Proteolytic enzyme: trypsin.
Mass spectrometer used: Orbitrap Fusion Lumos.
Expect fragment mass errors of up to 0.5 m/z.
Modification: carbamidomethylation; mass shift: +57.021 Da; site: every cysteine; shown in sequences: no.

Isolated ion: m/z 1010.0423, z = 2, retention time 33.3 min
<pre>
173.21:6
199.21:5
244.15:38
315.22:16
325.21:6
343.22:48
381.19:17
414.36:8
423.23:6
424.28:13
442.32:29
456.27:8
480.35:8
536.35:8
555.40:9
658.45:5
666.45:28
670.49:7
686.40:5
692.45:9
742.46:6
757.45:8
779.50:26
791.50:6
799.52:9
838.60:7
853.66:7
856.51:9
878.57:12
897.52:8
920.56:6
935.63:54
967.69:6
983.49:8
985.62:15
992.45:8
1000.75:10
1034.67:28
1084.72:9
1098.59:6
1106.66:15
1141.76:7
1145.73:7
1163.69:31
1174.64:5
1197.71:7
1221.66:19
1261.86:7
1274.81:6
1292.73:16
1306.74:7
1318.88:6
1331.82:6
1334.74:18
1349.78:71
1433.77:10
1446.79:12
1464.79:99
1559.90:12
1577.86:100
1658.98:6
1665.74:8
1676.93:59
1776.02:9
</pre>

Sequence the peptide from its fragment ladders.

The 2+ precursor at m/z 1010.0423 corresponds to a neutral mass of 2018.070 Da.

y series read C-terminus first; origin at water plus a proton (19.018):
y? 381.19: +362.17 = an unresolved gap
y? 480.35: +99.16 = V
y? 666.45: +186.10 = tentatively W, or A + D, or E + G, or S + V, order unknown
y? 779.50: +113.05 = L/I
y? 878.57: +99.07 = V
y? 935.63: +57.06 = G
y? 1034.67: +99.04 = V
y? 1163.69: +129.02 = E
y? 1292.73: +129.04 = E
y? 1349.78: +57.05 = G
y? 1464.79: +115.01 = D
y? 1577.86: +113.07 = L/I
y? 1676.93: +99.07 = V
y? 1776.02: +99.09 = V
Last y ion to MH+: 243.06 = tentatively D + K/Q, or E + N, or G + W, or R + S, order unknown

b fragments, read from the N-terminus, starting with one proton (1.007):
b2 173.21: +172.20 = tentatively A + T, or D + G, order unknown
b4 343.22: +170.01 = tentatively A + V, or G + L/I, order unknown
b5 442.32: +99.10 = V
b6 555.40: +113.08 = L/I
b7 670.49: +115.09 = D
b? 856.51: +186.02 = tentatively W, or A + D, or E + G, or S + V, order unknown
b? 985.62: +129.11 = E
b? 1084.72: +99.10 = V
b? 1141.76: +57.04 = G

From b 173.21, y 1776.02 and the neutral mass: 70.85 = A

These singly charged ions give only part of the sequence: {172.20}AVVLDGEEVGVL{186.10}V{362.17}. Read L as L or I.

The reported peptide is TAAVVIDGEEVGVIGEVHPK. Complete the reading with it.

172.20 Da is TA, whose residues add up to 172.085.
186.10 Da is GE, whose residues add up to 186.064.
362.17 Da is HPK, whose residues add up to 362.207.
Whole peptide: calculated 2018.068 Da, measured 2018.070.

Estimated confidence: 99%
Assignments: {"381.19": "y3", "480.35": "y4", "666.45": "y6", "779.50": "y7", "878.57": "y8", "935.63": "y9", "1034.67": "y10", "1163.69": "y11", "1292.73": "y12", "1349.78": "y13", "1464.79": "y14", "1577.86": "y15", "1676.93": "y16", "1776.02": "y17", "173.21": "b2", "343.22": "b4", "442.32": "b5", "555.40": "b6", "670.49": "b7", "856.51": "b9", "985.62": "b10", "1084.72": "b11", "1141.76": "b12", "1145.73": "y11-18", "1274.81": "y12-18", "1331.82": "y13-18", "1446.79": "y14-18", "1559.90": "y15-18", "1658.98": "y16-18", "325.21": "b4-18", "424.28": "b5-18", "838.60": "b9-18", "315.22": "a4", "414.36": "a5", "244.15": "b3 or y2"}